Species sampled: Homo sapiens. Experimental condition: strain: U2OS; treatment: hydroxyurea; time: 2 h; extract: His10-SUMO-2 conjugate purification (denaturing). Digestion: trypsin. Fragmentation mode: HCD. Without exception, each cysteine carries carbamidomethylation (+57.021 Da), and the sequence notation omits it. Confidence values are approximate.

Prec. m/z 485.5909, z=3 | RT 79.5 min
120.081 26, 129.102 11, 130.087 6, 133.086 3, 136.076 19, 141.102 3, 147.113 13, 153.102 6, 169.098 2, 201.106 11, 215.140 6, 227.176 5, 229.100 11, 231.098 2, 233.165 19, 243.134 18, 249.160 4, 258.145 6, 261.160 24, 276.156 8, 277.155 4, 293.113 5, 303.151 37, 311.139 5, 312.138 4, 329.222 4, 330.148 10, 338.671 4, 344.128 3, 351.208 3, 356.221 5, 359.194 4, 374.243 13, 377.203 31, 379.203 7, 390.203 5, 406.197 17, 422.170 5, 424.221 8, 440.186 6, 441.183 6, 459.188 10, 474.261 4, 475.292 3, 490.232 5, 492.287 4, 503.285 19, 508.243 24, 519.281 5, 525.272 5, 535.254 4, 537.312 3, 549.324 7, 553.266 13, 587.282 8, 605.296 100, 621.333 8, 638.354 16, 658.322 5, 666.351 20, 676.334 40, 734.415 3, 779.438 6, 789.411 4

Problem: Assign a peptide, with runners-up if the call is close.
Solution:
1. FLLEYIAPMTEK (confidence 99%)

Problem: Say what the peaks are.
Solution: 120.081 imm(F) | 129.102 y1-H2O | 130.087 y1-NH3 | 136.076 imm(Y) | 141.102 int. AP-CO | 147.113 y1 | 169.098 int. AP | 201.106 int. PM-CO | 215.140 int. LE-CO | 227.176 int. LL | 229.100 int. PM | 231.098 int. TE | 233.165 a2 | 243.134 int. LE | 249.160 int. YI-CO | 258.145 y2-H2O | 261.160 b2 | 276.156 y2 | 277.155 int. YI | 293.113 int. EY | 303.151 y5 2+ | 312.138 int. PMT-H2O | 330.148 int. PMT | 338.671 y6 2+ | 359.194 y3-H2O | 374.243 b3 | 377.203 y3 | 406.197 int. LEY | 459.188 int. PMTE | 475.292 a4 | 490.232 y4-H2O | 503.285 b4 | 508.243 y4 | 519.281 int. LLEY | 587.282 y5-H2O | 605.296 y5 | 638.354 a5 | 658.322 y6-H2O | 666.351 b5 | 676.334 y6 | 779.438 b6 | 789.411 y7

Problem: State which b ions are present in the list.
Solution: b2, b3, b4, b5 and b6.

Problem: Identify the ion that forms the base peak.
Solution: The m/z 605.296 peak is y5, meaning the last 5 residues (PMTEK), charge 1+.